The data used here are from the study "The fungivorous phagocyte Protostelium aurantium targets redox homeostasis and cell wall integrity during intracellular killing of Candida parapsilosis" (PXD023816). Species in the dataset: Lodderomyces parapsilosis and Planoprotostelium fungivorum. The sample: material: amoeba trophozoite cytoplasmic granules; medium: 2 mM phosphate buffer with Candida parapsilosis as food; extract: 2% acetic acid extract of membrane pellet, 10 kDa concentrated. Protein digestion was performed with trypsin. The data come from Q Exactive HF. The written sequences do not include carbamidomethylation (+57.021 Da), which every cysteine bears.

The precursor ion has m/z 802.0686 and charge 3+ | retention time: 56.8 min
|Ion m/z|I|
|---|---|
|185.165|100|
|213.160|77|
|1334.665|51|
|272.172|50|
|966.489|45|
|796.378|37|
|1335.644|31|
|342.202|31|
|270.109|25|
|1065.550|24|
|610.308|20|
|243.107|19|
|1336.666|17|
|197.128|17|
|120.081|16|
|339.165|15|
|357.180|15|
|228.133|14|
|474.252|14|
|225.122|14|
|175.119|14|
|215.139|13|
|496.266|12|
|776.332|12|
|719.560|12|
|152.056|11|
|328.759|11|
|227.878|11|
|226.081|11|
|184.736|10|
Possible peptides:
* LVEINMAGNQPGDVGLWNSHPR, 0.90
Calculated monoisotopic mass: 2403.1754 Da; Precursor error: +3.6 ppm; Explained intensity: 69%; Bonds covered: 10 of 21; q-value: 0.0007; Protein: Exo-beta-1,3-glucanase (PROFUN_10385, A0A2P6NED3); Residues: 488-509; Taxon: Planoprotostelium fungivorum
Assignments:
  175.119 y1+
  185.165 a2+
  213.160 b2+
  228.133 internal IN
  243.107 internal NQ
  270.109 internal PGD
  272.172 y2+
  342.202 b3+
  496.266 y4+
  610.308 y5+
  796.378 y6+
  966.489 y8+
  1065.550 y9+
  1334.665 y12+